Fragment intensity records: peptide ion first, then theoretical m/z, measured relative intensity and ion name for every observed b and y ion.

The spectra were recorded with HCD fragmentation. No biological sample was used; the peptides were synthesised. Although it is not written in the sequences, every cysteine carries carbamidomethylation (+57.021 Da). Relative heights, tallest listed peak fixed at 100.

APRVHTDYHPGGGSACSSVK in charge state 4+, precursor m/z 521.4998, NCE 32
147.113 ... 24 <y1>
169.097 ... 3 <b2>
246.181 ... 6 <y2>
281.166 ... 9 <b5++>
389.204 ... 10 <b7++>
411.204 ... 7 <b11+++>
420.245 ... 9 <y4>
430.211 ... 7 <b12+++>
449.218 ... 10 <b13+++>
470.735 ... 5 <b8++>
501.908 ... 4 <b15+++>
503.735 ... 100 <y11++>
539.265 ... 38 <b9++>
561.326 ... 6 <b5>
572.264 ... 6 <y12++>
580.276 ... 19 <y5>
638.967 ... 5 <y18+++>
651.313 ... 12 <y6>
653.796 ... 7 <y13++>
671.318 ... 13 <y19+++>
673.323 ... 8 <b13++>
711.309 ... 7 <y14++>
716.839 ... 9 <b14++>
738.345 ... 7 <y7>
752.358 ... 12 <b15++>
761.833 ... 9 <y15++>
777.400 ... 14 <b7>
795.367 ... 6 <y8>
852.388 ... 18 <y9>
909.409 ... 19 <y10>
940.464 ... 21 <b8>
1006.462 ... 9 <y11>
1006.474 ... 9 <y19++>

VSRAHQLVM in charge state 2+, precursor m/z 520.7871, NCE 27
150.058 ... 5 <y1>
187.108 ... 1 <b2>
249.127 ... 10 <y2>
340.185 ... 50 <b6++>
343.209 ... 1 <b3>
362.211 ... 1 <y3>
396.727 ... 100 <b7++>
414.246 ... 1 <b4>
446.262 ... 65 <b8++>
471.253 ... 1 <y8++>
490.269 ... 2 <y4>
551.305 ... 13 <b5>
627.328 ... 1 <y5>
679.363 ... 12 <b6>
792.448 ... 13 <b7>
854.466 ... 1 <y7>
891.516 ... 2 <b8>
941.499 ... 1 <y8>

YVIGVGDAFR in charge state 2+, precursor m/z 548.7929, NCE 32
175.119 ... 5 <y1>
263.139 ... 56 <b2>
322.187 ... 2 <y2>
332.674 ... 2 <y6++>
361.185 ... 1 <y7++>
376.223 ... 1 <b3>
393.224 ... 19 <y3>
417.727 ... 4 <y8++>
433.245 ... 5 <b4>
508.251 ... 4 <y4>
532.313 ... 1 <b5>
565.273 ... 40 <y5>
664.341 ... 16 <y6>
721.363 ... 90 <y7>
834.447 ... 100 <y8>
933.515 ... 5 <y9>

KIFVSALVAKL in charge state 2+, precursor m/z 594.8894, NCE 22
132.102 ... 17 <y1>
242.186 ... 32 <b2>
260.197 ... 20 <y2>
331.234 ... 16 <y3>
488.323 ... 19 <b4>
529.342 ... 38 <b10++>
701.456 ... 29 <y7>
759.476 ... 17 <b7>
800.524 ... 24 <y8>
858.545 ... 40 <b8>
929.582 ... 82 <b9>
947.592 ... 100 <y9>
1060.677 ... 75 <y10>

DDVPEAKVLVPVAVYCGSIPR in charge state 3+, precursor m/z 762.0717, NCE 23
175.119 ... 3 <y1>
231.061 ... 6 <b2>
272.172 ... 65 <y2>
330.130 ... 14 <b3>
345.174 ... 5 <y6++>
385.256 ... 12 <y3>
426.705 ... 20 <y7++>
427.716 ... 4 <b8++>
472.288 ... 5 <y4>
476.239 ... 10 <y8++>
484.258 ... 7 <b9++>
511.758 ... 8 <y9++>
529.309 ... 30 <y5>
533.793 ... 10 <b10++>
556.225 ... 1 <b5>
561.292 ... 1 <y10++>
582.319 ... 14 <b11++>
609.819 ... 100 <y11++>
627.262 ... 5 <b6>
631.853 ... 10 <b12++>
659.353 ... 6 <y12++>
667.372 ... 35 <b13++>
689.340 ... 42 <y6>
716.906 ... 24 <b14++>
755.357 ... 1 <b7>
798.438 ... 5 <b15++>
852.403 ... 49 <y7>
854.425 ... 10 <b8>
864.995 ... 1 <y16++>
878.453 ... 2 <b16++>
906.964 ... 1 <b17++>
950.480 ... 2 <b18++>
951.472 ... 19 <y8>
967.509 ... 14 <b9>
978.043 ... 15 <y18++>
1007.022 ... 1 <b19++>
1022.509 ... 20 <y9>
1066.578 ... 54 <b10>
1121.577 ... 4 <y10>
1218.630 ... 16 <y11>
1262.699 ... 4 <b12>
1317.698 ... 1 <y12>
1333.736 ... 7 <b13>
1432.805 ... 5 <b14>
1595.868 ... 1 <b15>